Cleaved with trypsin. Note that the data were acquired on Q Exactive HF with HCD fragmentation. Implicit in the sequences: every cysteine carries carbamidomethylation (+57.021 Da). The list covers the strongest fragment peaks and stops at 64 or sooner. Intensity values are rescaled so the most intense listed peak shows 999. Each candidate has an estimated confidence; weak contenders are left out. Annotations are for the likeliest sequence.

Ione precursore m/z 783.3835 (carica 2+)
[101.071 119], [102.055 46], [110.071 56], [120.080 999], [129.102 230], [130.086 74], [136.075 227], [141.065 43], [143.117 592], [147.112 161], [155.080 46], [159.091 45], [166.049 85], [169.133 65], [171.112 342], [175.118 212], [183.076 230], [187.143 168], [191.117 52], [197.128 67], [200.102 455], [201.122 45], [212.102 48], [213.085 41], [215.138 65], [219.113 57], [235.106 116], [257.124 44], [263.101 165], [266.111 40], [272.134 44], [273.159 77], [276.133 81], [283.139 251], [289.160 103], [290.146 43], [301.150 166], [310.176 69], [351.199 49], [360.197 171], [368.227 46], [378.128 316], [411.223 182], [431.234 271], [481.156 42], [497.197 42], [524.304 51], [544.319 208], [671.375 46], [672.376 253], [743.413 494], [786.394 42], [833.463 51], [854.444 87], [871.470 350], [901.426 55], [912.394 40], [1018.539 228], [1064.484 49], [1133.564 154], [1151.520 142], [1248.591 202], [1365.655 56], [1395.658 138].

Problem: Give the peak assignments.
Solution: y1 +R (175.118), y2 +N (289.160), y3 +A (360.197), y4 +A (431.234), y5 +L (544.319), y6 +Q (672.376), y7 +A (743.413), y8 +Q (871.470), y9 +F (1018.539), y10 +D (1133.564), y11 +D (1248.591), y12 +F (1395.658), b2 +AV (171.112), y2-NH3 (272.134), y8-NH3 (854.444), a2 (143.117), int(QA) (200.102), int(FD-CO) (235.106), int(AAN) (257.124), int(FD) (263.101), int(FQ) (276.133), int(FDD) (378.128), Q immonium (101.071), F immonium (120.080)

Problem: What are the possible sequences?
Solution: AVFDDFQAQLAANR - 0.99

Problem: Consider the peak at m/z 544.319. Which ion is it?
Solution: m/z 544.319 is y5: the last 5 residues (LAANR), charge 1+.